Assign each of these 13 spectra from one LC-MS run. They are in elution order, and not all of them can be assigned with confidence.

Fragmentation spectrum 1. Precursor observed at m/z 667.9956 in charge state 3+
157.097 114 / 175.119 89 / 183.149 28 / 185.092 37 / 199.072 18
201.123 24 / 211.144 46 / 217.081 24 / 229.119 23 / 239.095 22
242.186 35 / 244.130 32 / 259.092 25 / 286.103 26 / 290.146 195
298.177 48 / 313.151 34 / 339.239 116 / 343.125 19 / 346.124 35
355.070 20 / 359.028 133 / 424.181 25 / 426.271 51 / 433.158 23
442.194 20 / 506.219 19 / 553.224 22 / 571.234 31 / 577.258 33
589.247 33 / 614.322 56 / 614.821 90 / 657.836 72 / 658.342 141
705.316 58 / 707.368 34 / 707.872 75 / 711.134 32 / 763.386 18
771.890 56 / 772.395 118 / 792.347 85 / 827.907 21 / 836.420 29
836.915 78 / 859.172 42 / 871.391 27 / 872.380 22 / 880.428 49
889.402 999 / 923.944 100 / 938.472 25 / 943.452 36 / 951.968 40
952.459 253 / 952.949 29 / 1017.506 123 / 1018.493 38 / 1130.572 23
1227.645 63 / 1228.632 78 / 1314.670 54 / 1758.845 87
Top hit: VGSSEEVSPLKPSGAATDDR
P(correct): 0.99
Matched peaks: y1 +R = 175.119, y2 +D = 290.146, y4 +TD = 506.219, y5 +A = 577.258, y7 +GA = 705.316, y8 +S = 792.347, y9 +P = 889.402, y10 +K = 1017.506, y11 +L = 1130.572, y12 +P = 1227.645, y12²⁺ = 614.322, y13 +S = 1314.670, y13²⁺ = 657.836, y14²⁺ +V = 707.368, y15²⁺ +E = 771.890, y16²⁺ +E = 836.420, y17 +S = 1758.845, b2 +VG = 157.097, b3 +S = 244.130, b6 +SEE = 589.247, y9-H2O = 871.391, y9-NH3 = 872.380, y15-NH3²⁺ = 763.386, y16-NH3²⁺ = 827.907, y19-NH3²⁺ = 943.452, b4-H2O = 313.151, b5-H2O = 442.194, b6-H2O = 571.234, int. PL-CO = 183.149, int. SP = 185.092, int. SE-H2O = 199.072, int. EV-CO = 201.123, int. PL = 211.144, int. SE = 217.081, int. EV = 229.119, int. LK = 242.186, int. EE = 259.092, int. SPL = 298.177, int. PLK = 339.239, int. SEE = 346.124, int. SPLK = 426.271, int. SSEE = 433.158

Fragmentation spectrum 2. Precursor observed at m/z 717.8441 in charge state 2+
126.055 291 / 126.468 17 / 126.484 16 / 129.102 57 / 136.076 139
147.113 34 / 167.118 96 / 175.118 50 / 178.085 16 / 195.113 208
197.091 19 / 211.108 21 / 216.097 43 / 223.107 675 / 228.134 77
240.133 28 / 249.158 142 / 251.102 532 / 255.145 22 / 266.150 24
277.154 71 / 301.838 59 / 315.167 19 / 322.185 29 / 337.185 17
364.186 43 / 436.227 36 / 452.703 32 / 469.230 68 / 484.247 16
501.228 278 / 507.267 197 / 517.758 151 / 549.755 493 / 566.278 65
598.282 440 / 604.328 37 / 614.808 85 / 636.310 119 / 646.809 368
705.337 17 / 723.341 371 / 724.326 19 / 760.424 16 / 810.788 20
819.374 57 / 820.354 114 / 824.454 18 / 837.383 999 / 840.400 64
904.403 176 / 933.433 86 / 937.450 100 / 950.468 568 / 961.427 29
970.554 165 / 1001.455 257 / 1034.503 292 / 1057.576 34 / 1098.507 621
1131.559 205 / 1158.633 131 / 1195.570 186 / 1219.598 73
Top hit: AAPPPPPM[+15.9949]QEMPR
P(correct): 0.65
Other candidates: AAPPPPPMQEM[+15.9949]PR 0.30
Too few site-determining ions to place the modification firmly.
Matched peaks, taking the likeliest candidate: y1 +R = 175.118, y7 = 904.403, y7²⁺ = 452.703, y8 +P = 1001.455, y8²⁺ = 501.228, y9 +P = 1098.507, y9²⁺ = 549.755, y10 +P = 1195.570, y10²⁺ = 598.282, y11²⁺ +P = 646.809, b3 +AAP = 240.133, b4 +P = 337.185, y2-NH3 = 255.145, y7-CH4SO = 840.400, y8-CH4SO = 937.450, y8-CH4SO²⁺ = 469.230, y9-CH4SO = 1034.503, y9-CH4SO²⁺ = 517.758, y10-CH4SO = 1131.559, y11-CH4SO²⁺ = 614.808, int. APP = 266.150

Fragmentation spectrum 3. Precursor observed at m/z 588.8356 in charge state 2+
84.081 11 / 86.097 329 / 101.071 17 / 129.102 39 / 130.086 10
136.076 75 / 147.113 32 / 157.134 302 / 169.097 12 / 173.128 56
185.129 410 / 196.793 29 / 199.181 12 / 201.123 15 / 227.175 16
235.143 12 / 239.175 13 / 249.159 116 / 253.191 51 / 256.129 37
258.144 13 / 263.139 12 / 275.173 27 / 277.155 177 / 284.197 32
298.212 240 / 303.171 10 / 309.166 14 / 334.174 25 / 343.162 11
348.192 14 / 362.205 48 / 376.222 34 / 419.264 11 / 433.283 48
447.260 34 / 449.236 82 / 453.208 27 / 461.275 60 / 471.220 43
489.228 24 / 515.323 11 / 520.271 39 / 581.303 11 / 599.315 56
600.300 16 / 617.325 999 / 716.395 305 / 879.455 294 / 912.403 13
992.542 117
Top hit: ALLYVPASSQK
P(correct): 0.99
Matched peaks: y1 +K = 147.113, y2 +Q = 275.173, y3 +S = 362.205, y4 +S = 449.236, y5 +A = 520.271, y6 +P = 617.325, y6²⁺ = 309.166, y7 +V = 716.395, y8 +Y = 879.455, y9 +L = 992.542, b2 +AL = 185.129, b3 +L = 298.212, b4 +Y = 461.275, y1-H2O = 129.102, y1-NH3 = 130.086, y2-NH3 = 258.144, y6-H2O = 599.315, y6-NH3 = 600.300, a2 = 157.134, a4 = 433.283, int. PA = 169.097, int. LL-CO = 199.181, int. LL = 227.175, int. YV-CO = 235.143, int. LY-CO = 249.159, int. PAS = 256.129, int. YV = 263.139, int. LY = 277.155, int. PASS = 343.162, int. LYV = 376.222, int. PASSQ = 471.220, immonium K-NH3 = 84.081, immonium L/I = 86.097, immonium Q = 101.071, immonium Y = 136.076

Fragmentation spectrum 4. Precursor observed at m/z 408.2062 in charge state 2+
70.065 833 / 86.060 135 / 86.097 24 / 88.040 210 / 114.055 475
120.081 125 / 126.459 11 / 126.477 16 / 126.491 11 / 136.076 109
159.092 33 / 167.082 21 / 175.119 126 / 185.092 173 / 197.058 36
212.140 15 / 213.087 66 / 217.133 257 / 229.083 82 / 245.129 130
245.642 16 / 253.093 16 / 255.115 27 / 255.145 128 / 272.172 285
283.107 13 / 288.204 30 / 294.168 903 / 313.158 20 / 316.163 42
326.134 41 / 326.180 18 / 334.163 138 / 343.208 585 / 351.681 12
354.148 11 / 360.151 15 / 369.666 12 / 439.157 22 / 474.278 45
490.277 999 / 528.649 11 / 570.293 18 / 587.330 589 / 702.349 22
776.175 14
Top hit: [+42.0106]-ADPFAPR
P(correct): 0.99
Matched peaks: y1 +R = 175.119, y2 +P = 272.172, y3 +A = 343.208, y4 +F = 490.277, y4²⁺ = 245.642, y5 +P = 587.330, y5²⁺ = 294.168, y6 +D = 702.349, y6²⁺ = 351.681, b1 +[+42.0106]-A = 114.055, b2 +D = 229.083, b3 +P = 326.134, y2-NH3 = 255.145, y3-NH3 = 326.180, a1 = 86.060, int. DP-CO = 185.092, int. DP = 213.087, int. PF-CO = 217.133, int. PF = 245.129, int. PFA = 316.163, immonium P = 70.065, immonium D = 88.040, immonium F = 120.081

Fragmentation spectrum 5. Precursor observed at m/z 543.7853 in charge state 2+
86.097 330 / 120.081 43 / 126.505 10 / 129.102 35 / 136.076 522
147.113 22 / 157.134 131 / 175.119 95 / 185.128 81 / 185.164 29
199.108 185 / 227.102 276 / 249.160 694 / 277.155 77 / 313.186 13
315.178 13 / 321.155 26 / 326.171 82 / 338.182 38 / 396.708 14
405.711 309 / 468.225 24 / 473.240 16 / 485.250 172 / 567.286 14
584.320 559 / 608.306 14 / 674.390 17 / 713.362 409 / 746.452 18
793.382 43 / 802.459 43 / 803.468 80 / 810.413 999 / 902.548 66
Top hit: YIPEVFYR
P(correct): 0.99
Matched peaks: y1 +R = 175.119, y2 +Y = 338.182, y3 +F = 485.250, y4 +V = 584.320, y5 +E = 713.362, y6 +P = 810.413, y6²⁺ = 405.711, b2 +YI = 277.155, y2-NH3 = 321.155, y3-NH3 = 468.225, y6-NH3 = 793.382, y6-H2O²⁺ = 396.708, a2 = 249.160, int. PE-CO = 199.108, int. PE = 227.102, int. PEV = 326.171, int. PEVF = 473.240, immonium L/I = 86.097, immonium F = 120.081, immonium Y = 136.076

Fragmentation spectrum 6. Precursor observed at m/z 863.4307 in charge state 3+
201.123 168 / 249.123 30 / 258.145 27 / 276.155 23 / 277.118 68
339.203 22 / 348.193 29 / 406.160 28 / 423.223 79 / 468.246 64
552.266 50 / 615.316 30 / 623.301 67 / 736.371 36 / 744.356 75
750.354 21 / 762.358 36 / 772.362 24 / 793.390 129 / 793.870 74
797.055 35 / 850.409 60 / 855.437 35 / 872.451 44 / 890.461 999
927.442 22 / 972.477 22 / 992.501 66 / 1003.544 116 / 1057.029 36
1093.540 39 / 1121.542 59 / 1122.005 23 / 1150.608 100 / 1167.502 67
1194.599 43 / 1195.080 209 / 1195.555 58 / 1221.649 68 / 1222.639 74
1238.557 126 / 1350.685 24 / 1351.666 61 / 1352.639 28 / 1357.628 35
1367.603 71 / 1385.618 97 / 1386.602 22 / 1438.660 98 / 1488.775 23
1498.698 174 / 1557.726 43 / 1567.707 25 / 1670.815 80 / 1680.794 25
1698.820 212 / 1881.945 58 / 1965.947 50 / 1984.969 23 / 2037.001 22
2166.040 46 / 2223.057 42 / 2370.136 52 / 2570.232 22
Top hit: TVFEETHKEHEAFLPGLAEFEK
P(correct): 0.99
Matched peaks: y2 +EK = 276.155, y3 +F = 423.223, y4 +E = 552.266, y5 +A = 623.301, y8 +PGL = 890.461, y9 +L = 1003.544, y10 +F = 1150.608, y11 +A = 1221.649, y12 +E = 1350.685, y16 = 1881.945, b2 +TV = 201.123, b3 +F = 348.193, b8 = 972.477, b11 +EHE = 1367.603, b12 +A = 1438.660, b14 +FL = 1698.820, b17 +PGL = 1965.947, b18 +A = 2037.001, b19 +E = 2166.040, y2-H2O = 258.145, y8-H2O = 872.451, y19-H2O = 2223.057, y20-H2O = 2370.136, b13-H2O = 1567.707, b14-H2O = 1680.794, a14 = 1670.815, int. FE-CO = 249.123, int. FE = 277.118, int. PGLA = 339.203, int. FEE = 406.160, int. PGLAE = 468.246, int. PGLAEF = 615.316

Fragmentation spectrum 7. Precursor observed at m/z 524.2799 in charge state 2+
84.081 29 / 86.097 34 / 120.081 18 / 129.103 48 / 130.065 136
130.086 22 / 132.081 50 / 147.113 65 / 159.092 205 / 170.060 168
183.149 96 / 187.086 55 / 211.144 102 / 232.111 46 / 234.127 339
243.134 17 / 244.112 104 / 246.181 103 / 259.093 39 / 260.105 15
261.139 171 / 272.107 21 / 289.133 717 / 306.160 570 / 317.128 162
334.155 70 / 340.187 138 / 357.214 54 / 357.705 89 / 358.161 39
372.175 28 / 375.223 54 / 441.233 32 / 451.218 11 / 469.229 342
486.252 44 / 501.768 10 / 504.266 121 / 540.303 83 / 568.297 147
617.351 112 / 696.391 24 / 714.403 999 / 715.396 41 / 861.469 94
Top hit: WFPLEEVK
P(correct): 0.99
Matched peaks: y1 +K = 147.113, y2 +V = 246.181, y3 +E = 375.223, y4 +E = 504.266, y5 +L = 617.351, y6 +P = 714.403, y6²⁺ = 357.705, y7 +F = 861.469, b2 +WF = 334.155, y1-H2O = 129.103, y1-NH3 = 130.086, y3-H2O = 357.214, y4-H2O = 486.252, y6-H2O = 696.391, a2 = 306.160, int. PL-CO = 183.149, int. PL = 211.144, int. LE = 243.134, int. EE = 259.093, int. PLE = 340.187, int. EEV = 358.161, int. LEE = 372.175, int. PLEE = 469.229, int. PLEEV = 568.297, immonium K-NH3 = 84.081, immonium L/I = 86.097, immonium F = 120.081, immonium W = 159.092

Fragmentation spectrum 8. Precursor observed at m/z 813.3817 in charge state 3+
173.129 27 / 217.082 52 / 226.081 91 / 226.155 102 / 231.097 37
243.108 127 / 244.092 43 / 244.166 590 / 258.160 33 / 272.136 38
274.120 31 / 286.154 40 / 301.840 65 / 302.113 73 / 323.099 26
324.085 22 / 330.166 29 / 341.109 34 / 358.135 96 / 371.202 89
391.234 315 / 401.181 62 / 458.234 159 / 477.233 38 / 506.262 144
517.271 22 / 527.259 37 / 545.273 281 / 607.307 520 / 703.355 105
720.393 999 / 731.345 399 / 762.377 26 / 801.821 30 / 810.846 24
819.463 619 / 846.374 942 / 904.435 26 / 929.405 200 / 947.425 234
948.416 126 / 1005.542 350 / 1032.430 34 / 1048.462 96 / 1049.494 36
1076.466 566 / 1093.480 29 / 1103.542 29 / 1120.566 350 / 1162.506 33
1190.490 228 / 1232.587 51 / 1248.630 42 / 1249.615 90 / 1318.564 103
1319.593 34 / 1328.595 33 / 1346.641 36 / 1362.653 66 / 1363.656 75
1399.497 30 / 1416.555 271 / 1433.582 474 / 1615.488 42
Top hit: RDVSSWDTENQDWVITDFPK
P(correct): 0.99
Matched peaks: y2 +PK = 244.166, y3 +F = 391.234, y4 +D = 506.262, y5 +T = 607.307, y6 +I = 720.393, y7 +V = 819.463, y8 +W = 1005.542, y9 +D = 1120.566, y10 +Q = 1248.630, y11 +N = 1362.653, b2 +RD = 272.136, b3 +V = 371.202, b4 +S = 458.234, b5 +S = 545.273, b6 +W = 731.345, b7 +D = 846.374, b8 +T = 947.425, b9 +E = 1076.466, b10 +N = 1190.490, b11 +Q = 1318.564, b12 +D = 1433.582, y2-H2O = 226.155, y6-NH3 = 703.355, y9-NH3 = 1103.542, b5-H2O = 527.259, b8-H2O = 929.405, b12-NH3 = 1416.555, b13-NH3²⁺ = 801.821, a5 = 517.271, a9 = 1048.462, a10 = 1162.506, int. DT = 217.082, int. EN-H2O = 226.081, int. TE = 231.097, int. NQ = 243.108, int. EN = 244.092, int. WV-CO = 258.160, int. SW = 274.120, int. WV = 286.154, int. WD = 302.113, int. ITD = 330.166, int. NQD = 358.135, int. DWV = 401.181, int. ITDF = 477.233, y11 iso1 = 1363.656

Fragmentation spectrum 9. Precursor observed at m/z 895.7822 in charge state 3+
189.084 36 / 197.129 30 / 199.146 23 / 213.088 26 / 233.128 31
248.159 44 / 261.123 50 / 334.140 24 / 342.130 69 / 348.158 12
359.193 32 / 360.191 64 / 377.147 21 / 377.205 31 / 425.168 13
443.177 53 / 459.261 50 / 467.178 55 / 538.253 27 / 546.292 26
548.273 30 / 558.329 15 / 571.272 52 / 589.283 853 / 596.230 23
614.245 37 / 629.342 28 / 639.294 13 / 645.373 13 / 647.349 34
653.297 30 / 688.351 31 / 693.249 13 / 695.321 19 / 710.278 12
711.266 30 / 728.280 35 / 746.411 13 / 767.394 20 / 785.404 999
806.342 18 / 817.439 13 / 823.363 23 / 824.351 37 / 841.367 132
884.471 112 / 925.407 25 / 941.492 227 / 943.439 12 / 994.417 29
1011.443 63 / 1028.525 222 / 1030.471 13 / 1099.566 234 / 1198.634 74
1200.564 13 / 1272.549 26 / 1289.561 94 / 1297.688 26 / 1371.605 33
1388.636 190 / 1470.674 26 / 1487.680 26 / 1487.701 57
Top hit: STYDFNITSPYVVVASGVPVPDETK
P(correct): 0.99
Matched peaks: y2 +TK = 248.159, y3 +E = 377.205, y5 +PD = 589.283, y6 +V = 688.351, y7 +P = 785.404, y8 +V = 884.471, y9 +G = 941.492, y10 +S = 1028.525, y11 +A = 1099.566, y12 +V = 1198.634, y13 +V = 1297.688, b2 +ST = 189.084, b4 +YD = 467.178, b5 +F = 614.245, b6 +N = 728.280, b7 +I = 841.367, b11 = 1289.561, b12 +V = 1388.636, b13 +V = 1487.701, y3-H2O = 359.193, y5-H2O = 571.272, y7-H2O = 767.394, b3-H2O = 334.140, b5-H2O = 596.230, b6-H2O = 710.278, b6-NH3 = 711.266, b7-H2O = 823.363, b7-NH3 = 824.351, b9-H2O = 1011.443, b11-NH3 = 1272.549, b12-NH3 = 1371.605, b13-NH3 = 1470.674, int. VP = 197.129, int. VV = 199.146, int. PD = 213.088, int. PY-CO = 233.128, int. PY = 261.123, int. PDE = 342.130, int. SPY = 348.158, int. PYV = 360.191, int. DFN = 377.147, int. PDET = 443.177, int. PYVV = 459.261, int. PVPDE = 538.253, int. PYVVV = 558.329, int. PVPDET = 639.294

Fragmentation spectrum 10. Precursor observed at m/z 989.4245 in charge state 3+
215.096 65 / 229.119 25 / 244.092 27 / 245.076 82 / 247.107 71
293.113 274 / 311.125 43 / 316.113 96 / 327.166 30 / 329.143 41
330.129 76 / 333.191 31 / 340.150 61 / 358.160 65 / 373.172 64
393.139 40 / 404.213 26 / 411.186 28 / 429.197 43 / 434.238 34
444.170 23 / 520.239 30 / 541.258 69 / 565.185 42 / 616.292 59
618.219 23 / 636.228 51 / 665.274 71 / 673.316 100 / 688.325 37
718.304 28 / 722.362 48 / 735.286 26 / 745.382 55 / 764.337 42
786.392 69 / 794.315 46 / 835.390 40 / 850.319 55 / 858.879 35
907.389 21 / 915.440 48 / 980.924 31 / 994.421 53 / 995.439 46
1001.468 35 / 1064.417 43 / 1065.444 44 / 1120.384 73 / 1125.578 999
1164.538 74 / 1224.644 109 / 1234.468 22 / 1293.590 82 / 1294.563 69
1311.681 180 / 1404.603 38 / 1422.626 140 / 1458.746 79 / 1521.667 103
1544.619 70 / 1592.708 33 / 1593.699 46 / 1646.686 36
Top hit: EDLASLEKDYEEVAGDYNDVDVDAEY
P(correct): 0.90
Matched peaks: y2 +EY = 311.125, y14 = 1544.619, b2 +ED = 245.076, b3 +L = 358.160, b4 +A = 429.197, b9 = 1001.468, b10 +Y = 1164.538, b11 +E = 1293.590, b12 +E = 1422.626, b13 +V = 1521.667, b14 +A = 1592.708, y2-H2O = 293.113, b3-H2O = 340.150, b4-H2O = 411.186, b12-H2O = 1404.603, int. AGD = 244.092, int. DAE = 316.113, int. NDV = 329.143, int. DVD = 330.129, int. EKD = 373.172, int. DYN = 393.139, int. NDVD = 444.170, b14 iso1 = 1593.699

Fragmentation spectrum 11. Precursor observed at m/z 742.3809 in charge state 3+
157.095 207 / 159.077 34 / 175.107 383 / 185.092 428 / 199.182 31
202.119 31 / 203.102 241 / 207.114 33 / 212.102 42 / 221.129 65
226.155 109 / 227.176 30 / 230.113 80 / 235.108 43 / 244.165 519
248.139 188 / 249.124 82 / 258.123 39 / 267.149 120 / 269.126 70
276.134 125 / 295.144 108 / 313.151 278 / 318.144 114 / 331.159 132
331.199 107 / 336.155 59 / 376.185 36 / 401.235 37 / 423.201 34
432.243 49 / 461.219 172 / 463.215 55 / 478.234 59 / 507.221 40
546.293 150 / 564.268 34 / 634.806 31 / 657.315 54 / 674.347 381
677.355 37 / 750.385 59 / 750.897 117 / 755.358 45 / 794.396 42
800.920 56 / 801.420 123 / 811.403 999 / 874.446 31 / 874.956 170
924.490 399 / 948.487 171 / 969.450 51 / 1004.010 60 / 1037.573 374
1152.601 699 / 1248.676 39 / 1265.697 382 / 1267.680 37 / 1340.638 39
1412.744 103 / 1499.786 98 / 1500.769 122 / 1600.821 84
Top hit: TTQFFTSFLDLLHQNTSPK
P(correct): 0.99
Matched peaks: y2 +PK = 244.165, y3 +S = 331.199, y4 +T = 432.243, y5 +N = 546.293, y6 +Q = 674.347, y7 +H = 811.403, y8 +L = 924.490, y9 +L = 1037.573, y10 +D = 1152.601, y11 +L = 1265.697, y12 +F = 1412.744, y13 +S = 1499.786, y13²⁺ = 750.385, y14 +T = 1600.821, y14²⁺ = 800.920, y15²⁺ +F = 874.446, b2 +TT = 203.102, b3 +Q = 331.159, b4 +F = 478.234, y2-H2O = 226.155, y3-H2O²⁺ = 157.095, y6-NH3 = 657.315, y11-NH3 = 1248.676, b2-H2O = 185.092, b3-H2O = 313.151, a2 = 175.107, int. LL-CO = 199.182, int. TQ-CO = 202.119, int. SF-CO = 207.114, int. TQ-H2O = 212.102, int. FT-CO = 221.129, int. LL = 227.176, int. TQ = 230.113, int. SF = 235.108, int. QF-CO = 248.139, int. FT = 249.124, int. FF-CO = 267.149, int. QF = 276.134, int. FF = 295.144, int. FTS-H2O = 318.144, int. FTS = 336.155, int. FLD = 376.185, int. QFF = 423.201, int. SFLD = 463.215

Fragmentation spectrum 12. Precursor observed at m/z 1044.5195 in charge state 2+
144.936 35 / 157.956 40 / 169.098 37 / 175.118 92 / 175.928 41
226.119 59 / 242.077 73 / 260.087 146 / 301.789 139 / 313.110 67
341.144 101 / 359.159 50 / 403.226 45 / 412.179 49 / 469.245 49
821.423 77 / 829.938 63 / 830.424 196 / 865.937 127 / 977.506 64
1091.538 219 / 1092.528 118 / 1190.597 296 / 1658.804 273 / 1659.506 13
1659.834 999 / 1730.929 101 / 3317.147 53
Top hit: DGSVAPTGNVVDDLTMLLDR
P(correct): 0.90
Matched peaks: y1 +R = 175.118, y3 +LD = 403.226, y9 = 1091.538, y10 +V = 1190.597, y15²⁺ = 829.938, b3 +DGS = 260.087, b4 +V = 359.159, y15-NH3²⁺ = 821.423, b3-H2O = 242.077, b4-H2O = 341.144, b5-H2O = 412.179

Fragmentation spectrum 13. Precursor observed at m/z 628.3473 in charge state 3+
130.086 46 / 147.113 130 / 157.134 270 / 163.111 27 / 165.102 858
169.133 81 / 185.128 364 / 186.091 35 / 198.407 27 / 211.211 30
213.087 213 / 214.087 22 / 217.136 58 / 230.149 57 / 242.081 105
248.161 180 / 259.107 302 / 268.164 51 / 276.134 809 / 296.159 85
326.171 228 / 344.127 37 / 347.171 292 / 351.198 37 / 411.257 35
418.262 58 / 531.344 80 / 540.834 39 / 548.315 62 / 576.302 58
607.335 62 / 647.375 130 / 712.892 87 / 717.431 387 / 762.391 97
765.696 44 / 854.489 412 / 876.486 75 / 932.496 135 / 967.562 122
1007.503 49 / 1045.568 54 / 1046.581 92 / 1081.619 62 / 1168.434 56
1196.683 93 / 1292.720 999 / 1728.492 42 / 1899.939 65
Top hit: FQALMPDILHWLGITK
P(correct): 0.99
Matched peaks: y1 +K = 147.113, y2 +T = 248.161, y4 +GI = 418.262, y5 +L = 531.344, y6 +W = 717.431, y7 +H = 854.489, y8 +L = 967.562, y9²⁺ +I = 540.834, y11 +PD = 1292.720, b2 +FQ = 276.134, b3 +A = 347.171, y1-NH3 = 130.086, y2-H2O = 230.149, b2-NH3 = 259.107, int. AL-CO = 157.134, int. AL = 185.128, int. PD = 213.087, int. PDI = 326.171, int. MPD = 344.127, int. PDILHW = 762.391

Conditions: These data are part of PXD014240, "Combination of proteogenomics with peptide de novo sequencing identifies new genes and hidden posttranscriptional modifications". Material from Sordaria macrospora was analysed. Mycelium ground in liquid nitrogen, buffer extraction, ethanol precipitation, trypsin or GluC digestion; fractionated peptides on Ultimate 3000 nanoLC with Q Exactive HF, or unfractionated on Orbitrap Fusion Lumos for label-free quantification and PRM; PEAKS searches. Sample conditions: strain: R19027 (wild type); genotype: wild type; genome: PRJNA391581; material: mycelium; time: 7 days; medium: BMM liquid medium; method: trypsin digestion, pH 8. The protease here was trypsin.